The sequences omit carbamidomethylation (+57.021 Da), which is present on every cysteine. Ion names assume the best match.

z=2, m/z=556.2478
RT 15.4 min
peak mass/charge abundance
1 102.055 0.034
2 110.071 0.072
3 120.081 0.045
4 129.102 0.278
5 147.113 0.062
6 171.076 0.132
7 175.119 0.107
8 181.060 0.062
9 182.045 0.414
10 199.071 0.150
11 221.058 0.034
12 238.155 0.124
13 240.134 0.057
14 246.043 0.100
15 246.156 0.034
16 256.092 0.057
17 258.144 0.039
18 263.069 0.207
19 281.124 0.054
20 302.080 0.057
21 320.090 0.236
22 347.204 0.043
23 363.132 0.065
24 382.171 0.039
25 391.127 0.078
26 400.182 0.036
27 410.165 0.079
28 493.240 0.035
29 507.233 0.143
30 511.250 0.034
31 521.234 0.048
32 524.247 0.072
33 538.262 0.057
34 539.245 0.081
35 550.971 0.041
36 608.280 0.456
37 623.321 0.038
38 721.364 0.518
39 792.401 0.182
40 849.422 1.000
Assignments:
m/z 175.12: y1 +R
m/z 246.16: y2 +A
m/z 347.20: y3 +T
m/z 507.23: y4 +C
m/z 608.28: y5 +T
m/z 721.36: y6 +L
m/z 792.40: y7 +A
m/z 849.42: y8 +G
m/z 263.07: b2 +DM(ox)
m/z 320.09: b3 +G
m/z 391.13: b4 +A
m/z 199.07: b2-CH4SO
m/z 256.09: b3-CH4SO
m/z 302.08: b3-H2O
m/z 363.13: a4
m/z 524.25: parent-CH4SO++
Best match: DM(ox)GALTCTAR
ID confidence: very high, 99%
PTMs: oxidation on M2
Precursor error: +1.1 ppm
Backbone bonds with an ion: 8 of 9
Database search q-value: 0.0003
Protein match: Striated muscle preferentially expressed protein kinase (SPEG, Q15772)
Residues: 1458-1467
Protein's organism: Homo sapiens
Residues whose order the peaks leave open: D1-M2

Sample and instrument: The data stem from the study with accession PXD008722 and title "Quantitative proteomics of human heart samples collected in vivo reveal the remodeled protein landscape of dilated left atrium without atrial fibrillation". Species of origin: Homo sapiens. The sample: material: right atrium biopsy; clinical group: mitral valve regurgitation; fraction: 2. Protease used: trypsin. Mass spectrometer: Q Exactive. Fragmentation method: HCD.